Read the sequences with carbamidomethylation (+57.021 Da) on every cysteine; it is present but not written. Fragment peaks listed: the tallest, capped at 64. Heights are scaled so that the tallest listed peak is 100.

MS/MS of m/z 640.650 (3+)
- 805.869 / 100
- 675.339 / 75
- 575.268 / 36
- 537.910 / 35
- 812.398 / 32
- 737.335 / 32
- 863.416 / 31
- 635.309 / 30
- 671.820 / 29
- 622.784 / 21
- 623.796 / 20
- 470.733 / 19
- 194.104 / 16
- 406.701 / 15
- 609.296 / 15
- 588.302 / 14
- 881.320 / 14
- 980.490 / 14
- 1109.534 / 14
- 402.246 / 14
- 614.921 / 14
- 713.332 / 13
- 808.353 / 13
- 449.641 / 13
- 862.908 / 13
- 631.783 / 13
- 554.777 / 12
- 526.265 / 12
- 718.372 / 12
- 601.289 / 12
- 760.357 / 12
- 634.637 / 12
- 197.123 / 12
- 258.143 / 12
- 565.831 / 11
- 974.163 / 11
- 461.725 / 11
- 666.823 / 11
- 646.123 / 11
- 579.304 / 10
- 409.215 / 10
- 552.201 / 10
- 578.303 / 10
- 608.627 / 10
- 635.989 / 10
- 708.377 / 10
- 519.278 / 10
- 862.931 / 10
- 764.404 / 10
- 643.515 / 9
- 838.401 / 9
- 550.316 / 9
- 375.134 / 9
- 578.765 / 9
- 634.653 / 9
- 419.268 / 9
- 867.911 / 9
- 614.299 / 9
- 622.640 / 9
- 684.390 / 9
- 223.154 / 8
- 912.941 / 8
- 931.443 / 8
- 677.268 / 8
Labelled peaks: y3 +LNR = 402.246, y5 +AD = 588.302, y6 +S = 675.339, y7 +H = 812.398, y7++ = 406.701, y8++ +Q = 470.733, y10++ +SE = 578.765, y12++ +VS = 671.820, y13++ +M = 737.335, y14++ +H = 805.869, b5 = 578.303, b7 +VS = 764.404, b9 +SE = 980.490, b10++ +Q = 554.777, b12++ +HS = 666.823, y8-H2O++ = 461.725, b11-H2O++ = 614.299, a5 = 550.316, parent-H2O+++ = 634.653
Possible sequences:
- PVLHMVSSEQHSADLNR - 0.99
Explained intensity: 42%
Taxon: Homo sapiens

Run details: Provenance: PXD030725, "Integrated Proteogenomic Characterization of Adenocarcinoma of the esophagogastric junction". The sample material stems from Homo sapiens. Experimental condition: material: esophagogastric junction tissue. Protease for the digest: trypsin. Measured on autoflex.